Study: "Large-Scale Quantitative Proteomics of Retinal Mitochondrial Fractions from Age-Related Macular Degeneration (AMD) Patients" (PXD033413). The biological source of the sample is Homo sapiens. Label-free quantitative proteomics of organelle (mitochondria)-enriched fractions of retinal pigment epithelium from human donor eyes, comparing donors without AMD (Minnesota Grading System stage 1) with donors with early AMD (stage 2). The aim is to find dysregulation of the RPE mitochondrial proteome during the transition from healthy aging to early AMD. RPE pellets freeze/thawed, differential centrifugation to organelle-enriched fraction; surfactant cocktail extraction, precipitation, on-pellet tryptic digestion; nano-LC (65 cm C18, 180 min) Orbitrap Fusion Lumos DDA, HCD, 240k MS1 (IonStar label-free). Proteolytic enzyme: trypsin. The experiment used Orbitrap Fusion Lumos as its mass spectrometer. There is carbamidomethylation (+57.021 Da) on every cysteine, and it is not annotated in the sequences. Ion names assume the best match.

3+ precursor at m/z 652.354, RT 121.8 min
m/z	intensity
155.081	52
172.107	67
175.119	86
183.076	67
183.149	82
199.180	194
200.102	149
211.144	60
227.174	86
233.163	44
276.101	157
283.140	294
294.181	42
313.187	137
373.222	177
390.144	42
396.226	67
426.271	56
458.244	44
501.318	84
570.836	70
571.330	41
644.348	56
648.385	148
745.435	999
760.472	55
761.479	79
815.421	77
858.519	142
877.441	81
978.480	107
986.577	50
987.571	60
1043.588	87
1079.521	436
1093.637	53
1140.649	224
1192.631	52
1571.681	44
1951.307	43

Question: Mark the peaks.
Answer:
175.119,y1 +R
501.318,y4 +NVI
648.385,y5 +F
745.435,y6 +P
373.222,y6++
858.519,y7 +L
986.577,y8 +Q
1043.588,y9 +G
1140.649,y10 +P
570.836,y10++
200.102,b2 +AQ
313.187,b3 +L
426.271,b4 +L
815.421,b7 +CTQ
183.076,b2-NH3
1079.521,b10-H2O
1192.631,b11-H2O
172.107,a2
155.081,PG internal
183.149,LP-CO internal
199.180,LL-CO internal
211.144,LP internal
227.174,LL internal
283.140,QPG internal
390.144,CTQ internal
396.226,PGQL internal
987.571,y8 isotope

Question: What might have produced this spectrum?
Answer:
  AQLLCTQPGQLPFNVIR [99%]

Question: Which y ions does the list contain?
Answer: y1, y4, y5, y6, y7, y8, y9 and y10.

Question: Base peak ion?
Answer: m/z: 745.435 | Ion: y6 | Description: the last 6 residues (PFNVIR), charge 1+

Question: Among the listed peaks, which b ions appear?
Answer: b2, b3, b4 and b7.

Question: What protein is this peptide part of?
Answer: Semaphorin-4A (SEMA4A, Q9H3S1), residues 289 to 305.